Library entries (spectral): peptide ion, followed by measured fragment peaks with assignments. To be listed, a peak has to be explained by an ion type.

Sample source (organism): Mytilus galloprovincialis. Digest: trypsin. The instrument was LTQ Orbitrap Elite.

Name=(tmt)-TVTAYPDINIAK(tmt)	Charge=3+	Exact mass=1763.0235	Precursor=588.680
Peak m/z;rel. int.;assignment
136.075;514;imm Y
185.092;112;int. PD-CO
200.139;96;int. IN-CO
213.086;423;int. PD
228.134;62;int. IN
230.170;395;cleaved tag
303.222;52;a1+
331.217;163;b1+
376.275;307;y1+
430.285;125;b2+
440.212;57;int. PDIN
447.312;746;y2+
503.336;82;a3+
513.323;115;b3-H2O+
531.332;413;b3+
560.394;249;y3+
574.374;117;a4+
584.359;101;b4-H2O+
602.370;999;b4+
674.437;222;y4+
737.438;230;a5+
765.430;551;b5+
977.511;421;b7+
$$$$
Match probability: 99%